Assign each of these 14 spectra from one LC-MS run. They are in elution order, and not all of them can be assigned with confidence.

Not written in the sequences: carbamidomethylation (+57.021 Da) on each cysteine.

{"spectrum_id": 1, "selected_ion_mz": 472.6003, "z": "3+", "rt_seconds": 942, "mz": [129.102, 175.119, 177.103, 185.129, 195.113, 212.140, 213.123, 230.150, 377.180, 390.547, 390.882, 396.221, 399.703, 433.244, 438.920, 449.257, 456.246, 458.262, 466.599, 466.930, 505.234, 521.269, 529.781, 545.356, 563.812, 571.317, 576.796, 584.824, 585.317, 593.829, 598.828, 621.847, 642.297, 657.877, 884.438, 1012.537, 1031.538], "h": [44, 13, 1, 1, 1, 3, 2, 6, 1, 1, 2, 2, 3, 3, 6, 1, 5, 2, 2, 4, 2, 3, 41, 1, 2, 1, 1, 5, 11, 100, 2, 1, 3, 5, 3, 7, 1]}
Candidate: TKKFIRHQSDR
Probability: 0.99
Lower-ranked matches: nothing close
Backbone bonds with an ion: 9 of 10
Interpreted peaks: {"y1": 175.119, "b2-H2O": 212.140, "b2-NH3": 213.123, "b2": 230.150, "y3": 377.180, "y9(3+)": 396.221, "y6(2+)": 399.703, "y10(3+)": 438.920, "y7(2+)": 456.246, "precursor-H2O(3+)": 466.599, "precursor-NH3(3+)": 466.930, "y4": 505.234, "y8-NH3(2+)": 521.269, "y8(2+)": 529.781, "internal-KFIR": 545.356, "y9-H2O(2+)": 584.824, "y9-NH3(2+)": 585.317, "y9(2+)": 593.829, "y5": 642.297, "y10(2+)": 657.877}

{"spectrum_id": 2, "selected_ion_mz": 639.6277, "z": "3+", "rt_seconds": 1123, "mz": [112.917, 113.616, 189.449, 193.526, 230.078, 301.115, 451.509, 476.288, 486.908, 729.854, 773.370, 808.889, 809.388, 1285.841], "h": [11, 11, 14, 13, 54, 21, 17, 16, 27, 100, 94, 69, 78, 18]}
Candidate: DGGAASPATEGRGGSEVEGGR
Probability: 0.60
Lower-ranked matches: another sequence or form, 0.40
Interpreted peaks: {"b3": 230.078, "b4": 301.115, "y15(2+)": 729.854, "y16(2+)": 773.370, "y17(2+)": 808.889, "y17(2+) isotope": 809.388}

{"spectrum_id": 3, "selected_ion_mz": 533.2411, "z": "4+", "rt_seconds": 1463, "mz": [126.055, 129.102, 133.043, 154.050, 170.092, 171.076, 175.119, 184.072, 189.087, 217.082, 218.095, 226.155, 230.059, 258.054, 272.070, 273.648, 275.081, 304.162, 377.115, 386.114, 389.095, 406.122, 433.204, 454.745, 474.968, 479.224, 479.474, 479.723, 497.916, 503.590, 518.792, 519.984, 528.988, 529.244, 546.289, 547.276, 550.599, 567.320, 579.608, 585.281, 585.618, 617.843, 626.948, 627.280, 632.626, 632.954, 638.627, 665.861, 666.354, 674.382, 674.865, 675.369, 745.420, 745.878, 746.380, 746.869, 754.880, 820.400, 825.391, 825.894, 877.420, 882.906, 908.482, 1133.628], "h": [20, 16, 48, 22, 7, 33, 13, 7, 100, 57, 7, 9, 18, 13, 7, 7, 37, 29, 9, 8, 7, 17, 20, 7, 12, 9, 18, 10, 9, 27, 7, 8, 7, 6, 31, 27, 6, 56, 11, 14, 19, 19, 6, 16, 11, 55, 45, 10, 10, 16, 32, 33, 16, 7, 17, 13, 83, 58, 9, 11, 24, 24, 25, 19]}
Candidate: SECNMCNTPKYAKLEER
Probability: 0.99
Lower-ranked matches: nothing close
Backbone bonds with an ion: 15 of 16
Interpreted peaks: {"imm(C(cam))": 133.043, "y1": 175.119, "a2": 189.087, "b2": 217.082, "internal-PK": 226.155, "y4(2+)": 273.648, "internal-CN": 275.081, "y2": 304.162, "b3": 377.115, "internal-CNM": 406.122, "y3": 433.204, "y7(2+)": 454.745, "y15(4+)": 479.224, "y15(4+) isotope": 479.474, "y15(4+) 2nd isotope": 479.723, "y12(3+)": 503.590, "y8(2+)": 518.792, "precursor-NH3(4+)": 528.988, "y4": 546.289, "y9(2+)": 567.320, "y14(3+)": 585.281, "y14(3+) isotope": 585.618, "y10(2+)": 617.843, "y15(3+)": 638.627, "y11-H2O(2+)": 665.861, "y11-NH3(2+)": 666.354, "y5": 674.382, "y11(2+)": 674.865, "y11(2+) isotope": 675.369, "y6": 745.420, "y12-H2O(2+)": 745.878, "y12(2+)": 754.880, "y13(2+)": 820.400, "y14(2+)": 877.420, "y7": 908.482, "y9": 1133.628}

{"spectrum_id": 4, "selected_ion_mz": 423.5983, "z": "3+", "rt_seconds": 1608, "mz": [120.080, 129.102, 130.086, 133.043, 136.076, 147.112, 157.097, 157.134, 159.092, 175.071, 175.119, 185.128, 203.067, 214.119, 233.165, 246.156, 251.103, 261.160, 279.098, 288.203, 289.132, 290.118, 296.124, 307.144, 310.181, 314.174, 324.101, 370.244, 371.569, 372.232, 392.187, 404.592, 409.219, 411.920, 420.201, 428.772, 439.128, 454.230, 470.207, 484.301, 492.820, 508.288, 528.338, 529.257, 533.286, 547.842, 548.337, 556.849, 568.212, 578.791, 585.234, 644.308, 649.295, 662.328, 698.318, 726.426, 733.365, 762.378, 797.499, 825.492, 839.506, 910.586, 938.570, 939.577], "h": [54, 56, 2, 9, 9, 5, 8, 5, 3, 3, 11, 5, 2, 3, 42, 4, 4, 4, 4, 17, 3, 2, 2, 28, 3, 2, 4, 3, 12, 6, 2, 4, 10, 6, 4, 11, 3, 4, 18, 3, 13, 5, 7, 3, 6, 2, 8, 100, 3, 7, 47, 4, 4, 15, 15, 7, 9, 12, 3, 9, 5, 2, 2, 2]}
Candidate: GVGAKLGLREIR
Probability: 0.99
Lower-ranked matches: nothing close
Backbone bonds with an ion: 8 of 11
Interpreted peaks: {"a2": 129.102, "b2": 157.097, "y1": 175.119, "b3": 214.119, "y2": 288.203, "internal-GAKL": 370.244, "y10(3+)": 371.569, "y6(2+)": 372.232, "y11(3+)": 404.592, "y7(2+)": 428.772, "y8(2+)": 492.820, "y9(2+)": 528.338, "b11(2+)": 547.842, "y10-NH3(2+)": 548.337, "y10(2+)": 556.849, "y6-NH3": 726.426, "y7-NH3": 839.506}

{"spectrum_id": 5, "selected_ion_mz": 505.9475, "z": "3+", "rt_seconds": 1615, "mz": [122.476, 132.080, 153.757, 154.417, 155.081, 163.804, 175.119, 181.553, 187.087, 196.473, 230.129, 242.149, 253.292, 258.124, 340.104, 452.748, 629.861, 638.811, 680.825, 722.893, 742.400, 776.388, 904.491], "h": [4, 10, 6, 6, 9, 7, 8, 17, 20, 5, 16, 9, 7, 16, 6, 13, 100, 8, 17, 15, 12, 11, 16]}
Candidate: AWGALIKEKEQSR
Probability: 0.90
Lower-ranked matches: nothing close
Backbone bonds with an ion: 5 of 12
Interpreted peaks: {"y1": 175.119, "a2": 230.129, "internal-GAL": 242.149, "b2": 258.124, "y7(2+)": 452.748, "y11(2+)": 629.861, "y12(2+)": 722.893, "y6": 776.388, "y7": 904.491}

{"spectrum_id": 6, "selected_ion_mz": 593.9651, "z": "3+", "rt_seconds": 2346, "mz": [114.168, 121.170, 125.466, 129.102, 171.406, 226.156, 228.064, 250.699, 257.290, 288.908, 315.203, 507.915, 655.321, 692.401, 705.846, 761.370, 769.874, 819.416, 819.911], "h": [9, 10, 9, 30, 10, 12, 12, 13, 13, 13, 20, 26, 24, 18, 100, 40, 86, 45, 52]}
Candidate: AAVQTNMRDFQTELR
Probability: 0.90
Lower-ranked matches: nothing close
Backbone bonds with an ion: 4 of 14
Interpreted peaks: {"y10(2+)": 655.321, "y11(2+)": 705.846, "y12-NH3(2+)": 761.370, "y12(2+)": 769.874, "y13(2+)": 819.416, "y13(2+) isotope": 819.911}

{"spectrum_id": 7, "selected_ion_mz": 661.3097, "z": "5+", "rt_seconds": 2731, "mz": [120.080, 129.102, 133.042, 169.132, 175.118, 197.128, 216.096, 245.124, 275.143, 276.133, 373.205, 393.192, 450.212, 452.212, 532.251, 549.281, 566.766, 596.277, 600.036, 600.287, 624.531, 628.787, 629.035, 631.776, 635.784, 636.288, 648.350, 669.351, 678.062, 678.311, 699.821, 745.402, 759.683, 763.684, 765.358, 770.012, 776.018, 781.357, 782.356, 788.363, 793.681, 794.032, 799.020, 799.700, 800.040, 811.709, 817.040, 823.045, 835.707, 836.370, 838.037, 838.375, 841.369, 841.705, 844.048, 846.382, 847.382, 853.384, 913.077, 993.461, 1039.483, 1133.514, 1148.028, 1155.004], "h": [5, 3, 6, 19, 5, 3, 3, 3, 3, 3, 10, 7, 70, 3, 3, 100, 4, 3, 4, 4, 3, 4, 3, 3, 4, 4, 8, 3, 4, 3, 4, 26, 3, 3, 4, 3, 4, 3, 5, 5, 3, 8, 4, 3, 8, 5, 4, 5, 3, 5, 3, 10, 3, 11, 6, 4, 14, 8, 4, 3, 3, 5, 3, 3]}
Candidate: QSGTAKISFDDQHFEKFQSESCPVVGMSR
Probability: 0.90
Lower-ranked matches: nothing close
Backbone bonds with an ion: 10 of 28
Interpreted peaks: {"imm(F)": 120.080, "imm(C(cam))": 133.042, "internal-PV-CO": 169.132, "y1": 175.118, "internal-PV": 197.128, "b2": 216.096, "a3": 245.124, "y5(2+)": 275.143, "internal-FQ": 276.133, "y7(2+)": 373.205, "y3": 393.192, "y4": 450.212, "y5-NH3": 532.251, "y5": 549.281, "b11-H2O(2+)": 566.766, "y6": 648.350, "b7-NH3": 669.351, "b13-NH3(2+)": 699.821, "y7": 745.402, "b21(3+)": 800.040, "y21(3+)": 844.048, "b15(2+)": 846.382, "b22(3+)": 853.384, "b18-NH3(2+)": 1039.483, "b11-NH3": 1133.514}

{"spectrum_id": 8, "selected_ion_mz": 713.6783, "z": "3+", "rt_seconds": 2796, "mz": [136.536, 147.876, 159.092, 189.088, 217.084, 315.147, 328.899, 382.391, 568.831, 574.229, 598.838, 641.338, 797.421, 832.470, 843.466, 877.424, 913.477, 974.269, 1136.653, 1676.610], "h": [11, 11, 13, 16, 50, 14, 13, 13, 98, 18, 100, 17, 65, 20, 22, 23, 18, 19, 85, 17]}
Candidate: AGWACPGQDPGPEPRLQFR
Probability: 0.60
Lower-ranked matches: another sequence or form, 0.40
Interpreted peaks: {"imm(W)": 159.092, "b3": 315.147, "y10(2+)": 598.838, "y14(2+)": 797.421, "y15(2+)": 877.424}

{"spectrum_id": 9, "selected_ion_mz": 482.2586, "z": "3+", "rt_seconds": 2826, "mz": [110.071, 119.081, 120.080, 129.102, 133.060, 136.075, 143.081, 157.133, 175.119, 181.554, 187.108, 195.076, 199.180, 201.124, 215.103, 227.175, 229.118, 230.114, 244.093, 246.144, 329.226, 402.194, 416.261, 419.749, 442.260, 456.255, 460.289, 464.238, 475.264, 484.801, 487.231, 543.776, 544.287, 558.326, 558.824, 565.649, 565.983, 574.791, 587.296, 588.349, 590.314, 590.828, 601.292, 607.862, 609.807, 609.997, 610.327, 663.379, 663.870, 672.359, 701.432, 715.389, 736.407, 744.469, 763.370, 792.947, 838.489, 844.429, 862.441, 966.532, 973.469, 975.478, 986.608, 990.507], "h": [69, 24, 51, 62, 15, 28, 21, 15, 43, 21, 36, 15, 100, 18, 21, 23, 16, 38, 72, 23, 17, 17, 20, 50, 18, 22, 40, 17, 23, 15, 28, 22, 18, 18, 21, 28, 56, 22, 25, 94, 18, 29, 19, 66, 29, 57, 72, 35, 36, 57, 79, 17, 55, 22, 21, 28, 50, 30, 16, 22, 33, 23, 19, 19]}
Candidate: LLAATMEKGFHLN
Probability: 0.99
Lower-ranked matches: nothing close
Backbone bonds with an ion: 7 of 12
Interpreted peaks: {"imm(H)": 110.071, "imm(F)": 120.080, "y1": 133.060, "a2": 199.180, "b2": 227.175, "y2-NH3": 229.118, "y2": 246.144, "y5": 587.296, "y11-NH3(2+)": 601.292, "y11(2+)": 609.807, "y6": 715.389, "y7": 844.429, "y8": 975.478}
Probable second peptide in the scan: VDQLKYDVQHLQTALR (4+), giving y1 175.119, b2 215.103, y4 460.289, y5 588.349, y6 701.432, y7 838.489

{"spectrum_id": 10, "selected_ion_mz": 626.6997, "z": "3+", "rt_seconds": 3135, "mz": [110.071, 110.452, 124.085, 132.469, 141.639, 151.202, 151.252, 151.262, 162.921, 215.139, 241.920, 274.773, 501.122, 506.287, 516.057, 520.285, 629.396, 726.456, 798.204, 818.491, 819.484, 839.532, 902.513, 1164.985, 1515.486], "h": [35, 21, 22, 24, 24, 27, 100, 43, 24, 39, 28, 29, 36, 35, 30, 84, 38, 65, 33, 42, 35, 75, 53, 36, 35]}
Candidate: LESKYAPLHLVPLIER
Probability: 0.90
Lower-ranked matches: nothing close
Backbone bonds with an ion: 5 of 15
Interpreted peaks: {"imm(H)": 110.071, "a2": 215.139, "b9(2+)": 520.285, "y11(2+)": 629.396, "y6": 726.456, "y14(2+)": 818.491, "y7": 839.532, "b8": 902.513}

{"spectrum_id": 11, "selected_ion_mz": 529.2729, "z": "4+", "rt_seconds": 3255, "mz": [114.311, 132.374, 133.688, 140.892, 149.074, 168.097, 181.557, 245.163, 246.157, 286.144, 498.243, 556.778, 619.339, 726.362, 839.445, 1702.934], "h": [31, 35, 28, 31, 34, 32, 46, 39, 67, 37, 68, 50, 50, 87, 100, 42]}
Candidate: MQSSLKLVDCIIEVHDAR
Probability: 0.90
Lower-ranked matches: nothing close
Backbone bonds with an ion: 5 of 17
Interpreted peaks: {"y2": 246.157, "y4": 498.243, "y9(2+)": 556.778, "y6": 726.362, "y7": 839.445}

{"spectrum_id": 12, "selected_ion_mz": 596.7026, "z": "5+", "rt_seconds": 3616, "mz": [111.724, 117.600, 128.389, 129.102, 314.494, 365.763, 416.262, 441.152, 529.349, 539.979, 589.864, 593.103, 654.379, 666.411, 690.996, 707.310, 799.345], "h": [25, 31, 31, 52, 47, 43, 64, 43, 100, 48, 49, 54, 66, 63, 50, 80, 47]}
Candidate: RTEKPPESDDEEMKEAAGSLLHLAGIR
Probability: 0.60
Lower-ranked matches: another sequence or form, 0.40
Interpreted peaks: {"y4": 416.262, "y5": 529.349, "y12(2+)": 589.864, "precursor-H2O(5+)": 593.103, "y13(2+)": 654.379, "y6": 666.411, "b12(2+)": 707.310}

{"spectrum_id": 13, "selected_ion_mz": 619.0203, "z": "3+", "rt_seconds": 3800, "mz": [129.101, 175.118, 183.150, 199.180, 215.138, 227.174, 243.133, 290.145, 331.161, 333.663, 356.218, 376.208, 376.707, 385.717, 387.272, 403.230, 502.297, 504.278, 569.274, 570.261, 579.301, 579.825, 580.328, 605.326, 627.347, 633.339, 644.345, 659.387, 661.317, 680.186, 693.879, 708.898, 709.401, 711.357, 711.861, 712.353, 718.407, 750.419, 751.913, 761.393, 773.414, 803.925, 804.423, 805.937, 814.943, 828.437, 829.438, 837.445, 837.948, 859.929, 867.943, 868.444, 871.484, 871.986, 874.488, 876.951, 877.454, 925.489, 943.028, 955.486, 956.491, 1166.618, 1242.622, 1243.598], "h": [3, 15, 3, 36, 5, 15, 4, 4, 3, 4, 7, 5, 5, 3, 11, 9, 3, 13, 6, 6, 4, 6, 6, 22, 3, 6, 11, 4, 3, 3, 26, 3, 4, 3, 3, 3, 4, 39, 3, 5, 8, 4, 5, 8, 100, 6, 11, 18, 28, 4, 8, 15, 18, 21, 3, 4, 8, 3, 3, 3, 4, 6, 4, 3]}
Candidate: LLEIVERQLQMDVIR
Probability: 0.99
Lower-ranked matches: nothing close
Backbone bonds with an ion: 12 of 14
Interpreted peaks: {"y1": 175.118, "a2": 199.180, "internal-LE-CO": 215.138, "b2": 227.174, "internal-LE": 243.133, "b3": 356.218, "y3": 387.272, "y4": 502.297, "y9(2+)": 579.825, "y9(2+) isotope": 580.328, "y5": 633.339, "y10(2+)": 644.345, "y11(2+)": 693.879, "y12(2+)": 750.419, "y6": 761.393, "y13-H2O(2+)": 805.937, "y13(2+)": 814.943, "y14(2+)": 871.484, "y14(2+) isotope": 871.986, "y7": 874.488}
Probable second peptide in the scan: QQKSDPIQEIRDLAEITTLDR (4+), giving y2 290.145, y3 403.230, y4 504.278, y5 605.326, y6 718.407

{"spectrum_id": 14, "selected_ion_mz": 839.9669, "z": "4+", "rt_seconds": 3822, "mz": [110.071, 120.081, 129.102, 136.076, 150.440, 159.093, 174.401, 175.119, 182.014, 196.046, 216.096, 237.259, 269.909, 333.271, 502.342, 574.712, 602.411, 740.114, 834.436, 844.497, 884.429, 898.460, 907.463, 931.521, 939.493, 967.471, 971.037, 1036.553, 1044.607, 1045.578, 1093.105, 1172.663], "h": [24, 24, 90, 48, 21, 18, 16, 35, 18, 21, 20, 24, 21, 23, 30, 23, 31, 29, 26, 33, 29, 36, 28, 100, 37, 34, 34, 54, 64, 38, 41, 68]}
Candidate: KLWVSSLEKKAEELTSQNIQLSNEVTLLR
Probability: 0.90
Lower-ranked matches: nothing close
Backbone bonds with an ion: 7 of 28
Interpreted peaks: {"imm(W)": 159.093, "y1": 175.119, "y4": 502.342, "y7": 844.497, "y8": 931.521, "b18(2+)": 1036.553, "y9": 1044.607, "b19(2+)": 1093.105, "y10": 1172.663}

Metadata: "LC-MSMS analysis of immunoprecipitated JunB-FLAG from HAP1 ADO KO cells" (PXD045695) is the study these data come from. The origin of the sample is Homo sapiens. Recorded for this sample: strain: HAP1; material: cells; genotype: ADO knockout, transfected with JUNB-FLAG plasmid; health: chronic myelogenous leukemia derived cell line; treatment: non-targeting control siRNA; dose: 25 nM siRNA; medium: IMDM; extract: JUNB-FLAG immunoprecipitation (Flag-Trap), Arg-C digest. Which instrument and fragmentation? Orbitrap Eclipse and HCD.